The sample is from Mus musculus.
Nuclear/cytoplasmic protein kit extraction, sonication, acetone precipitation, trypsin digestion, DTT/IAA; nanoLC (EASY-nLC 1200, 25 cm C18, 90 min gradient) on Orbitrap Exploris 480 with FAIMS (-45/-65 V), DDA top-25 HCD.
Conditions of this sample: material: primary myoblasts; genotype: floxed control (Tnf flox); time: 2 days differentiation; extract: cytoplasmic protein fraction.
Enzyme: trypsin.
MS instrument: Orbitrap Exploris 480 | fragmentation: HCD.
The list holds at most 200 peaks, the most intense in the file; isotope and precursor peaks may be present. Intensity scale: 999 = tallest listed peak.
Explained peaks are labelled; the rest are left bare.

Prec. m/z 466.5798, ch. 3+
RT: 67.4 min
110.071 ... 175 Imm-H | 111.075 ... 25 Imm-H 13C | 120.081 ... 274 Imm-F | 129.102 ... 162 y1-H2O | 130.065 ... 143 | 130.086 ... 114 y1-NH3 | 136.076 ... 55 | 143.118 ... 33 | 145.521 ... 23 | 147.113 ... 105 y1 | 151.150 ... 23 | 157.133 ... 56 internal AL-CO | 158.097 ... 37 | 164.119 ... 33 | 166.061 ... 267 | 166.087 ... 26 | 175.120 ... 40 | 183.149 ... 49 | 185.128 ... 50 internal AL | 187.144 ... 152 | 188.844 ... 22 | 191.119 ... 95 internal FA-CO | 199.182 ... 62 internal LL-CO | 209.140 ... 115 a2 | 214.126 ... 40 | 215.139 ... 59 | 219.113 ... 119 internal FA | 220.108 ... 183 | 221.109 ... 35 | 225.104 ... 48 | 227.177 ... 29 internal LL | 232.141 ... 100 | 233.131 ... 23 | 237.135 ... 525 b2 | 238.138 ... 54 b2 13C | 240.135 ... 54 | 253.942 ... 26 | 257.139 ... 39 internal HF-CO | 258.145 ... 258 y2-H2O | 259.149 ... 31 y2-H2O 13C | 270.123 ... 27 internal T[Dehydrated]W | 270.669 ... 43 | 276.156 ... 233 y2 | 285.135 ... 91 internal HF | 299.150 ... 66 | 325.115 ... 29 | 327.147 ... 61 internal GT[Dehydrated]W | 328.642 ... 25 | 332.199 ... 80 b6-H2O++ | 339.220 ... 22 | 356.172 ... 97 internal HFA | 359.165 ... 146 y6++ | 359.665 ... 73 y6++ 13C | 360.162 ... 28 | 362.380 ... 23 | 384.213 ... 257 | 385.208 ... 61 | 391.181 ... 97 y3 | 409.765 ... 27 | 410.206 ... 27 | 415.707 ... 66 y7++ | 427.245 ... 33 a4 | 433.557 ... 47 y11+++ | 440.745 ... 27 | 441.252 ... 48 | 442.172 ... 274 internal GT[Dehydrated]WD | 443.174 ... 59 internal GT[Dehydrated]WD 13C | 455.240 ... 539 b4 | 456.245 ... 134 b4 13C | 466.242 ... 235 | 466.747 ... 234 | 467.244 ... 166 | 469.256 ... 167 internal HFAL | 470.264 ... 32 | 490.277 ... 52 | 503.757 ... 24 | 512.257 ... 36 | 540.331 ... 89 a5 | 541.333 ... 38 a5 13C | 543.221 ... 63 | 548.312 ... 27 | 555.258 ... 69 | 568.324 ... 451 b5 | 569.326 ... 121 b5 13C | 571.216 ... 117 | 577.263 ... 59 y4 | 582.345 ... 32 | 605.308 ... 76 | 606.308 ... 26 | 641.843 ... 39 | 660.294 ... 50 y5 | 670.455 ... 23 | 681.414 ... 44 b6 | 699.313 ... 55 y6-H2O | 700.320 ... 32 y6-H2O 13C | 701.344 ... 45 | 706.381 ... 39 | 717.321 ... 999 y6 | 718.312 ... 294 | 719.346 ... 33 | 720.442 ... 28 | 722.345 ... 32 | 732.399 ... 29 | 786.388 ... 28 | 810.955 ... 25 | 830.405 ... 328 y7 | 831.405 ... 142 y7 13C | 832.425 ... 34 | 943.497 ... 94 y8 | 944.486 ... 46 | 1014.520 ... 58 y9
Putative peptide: VHFALLGT[Dehydrated]WDEK
Confidence: 0.90
Could also be: none in contention
Molecular formula: C67H96N16O17
Calculated mass: 1396.7139 Da
Precursor error: +2.6 ppm
Source protein: Oxysterol-binding protein 1 (Osbp, Q3B7Z2)
Protein positions: 636-647
Precursor neutral mass: 1396.718 Da
Residues whose order the peaks leave open: none